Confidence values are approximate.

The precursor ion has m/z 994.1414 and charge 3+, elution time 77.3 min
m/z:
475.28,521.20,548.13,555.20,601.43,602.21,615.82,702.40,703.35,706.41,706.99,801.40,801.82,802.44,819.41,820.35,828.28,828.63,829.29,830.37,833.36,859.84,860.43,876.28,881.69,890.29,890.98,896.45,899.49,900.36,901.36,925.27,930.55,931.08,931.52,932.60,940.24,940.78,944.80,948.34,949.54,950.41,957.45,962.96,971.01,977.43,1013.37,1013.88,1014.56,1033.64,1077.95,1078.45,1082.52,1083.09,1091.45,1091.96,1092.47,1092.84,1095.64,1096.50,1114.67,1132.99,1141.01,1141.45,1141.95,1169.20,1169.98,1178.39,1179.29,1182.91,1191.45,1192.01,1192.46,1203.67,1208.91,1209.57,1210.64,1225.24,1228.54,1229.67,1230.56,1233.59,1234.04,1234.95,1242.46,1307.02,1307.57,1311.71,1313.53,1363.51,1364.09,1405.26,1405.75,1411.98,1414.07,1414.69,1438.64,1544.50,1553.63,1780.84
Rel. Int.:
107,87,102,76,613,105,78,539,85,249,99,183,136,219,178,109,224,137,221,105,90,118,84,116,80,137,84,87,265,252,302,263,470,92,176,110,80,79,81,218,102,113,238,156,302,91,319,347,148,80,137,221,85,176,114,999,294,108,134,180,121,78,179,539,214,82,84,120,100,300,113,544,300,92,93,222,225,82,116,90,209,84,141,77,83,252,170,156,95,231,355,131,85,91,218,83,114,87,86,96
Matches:
  [+304.2071]-TDQGIEFLTQDEADTLAGTDGDAHR (90%)
Mods: a TMTpro tag on the N-terminus
Chemical formula: C118[13C]7H195N33[15N]2O49
Intensity explained: 17%
Bonds covered: 10 of 24
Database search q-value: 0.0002
Protein match: Catalase (KY5_5164c, A0A291QEZ8)
Measured neutral mass: 2979.402 Da
Fragment matches:
ion	m/z
b2	521.20
y5	555.20
b4	706.41
b5-H2O	801.40
b5-NH3	802.44
b5	819.41
b5 isotope	820.35
y8	828.28
y9	899.49
b6-H2O	930.55
b6	948.34
b7	1095.64
y11-NH3 or b18-H2O^2+	1096.50
y12	1228.54
y12 isotope	1229.67
y23^2+	1230.56
b21^2+	1242.46

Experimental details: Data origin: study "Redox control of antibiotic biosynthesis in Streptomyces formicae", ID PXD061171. Sample organism: Streptomyces formicae. The protein sample was treated with trypsin for digestion. Recorded with CID fragmentation (instrument: Orbitrap Eclipse). Fragments were measured at unit resolution, so match them within 0.5 m/z.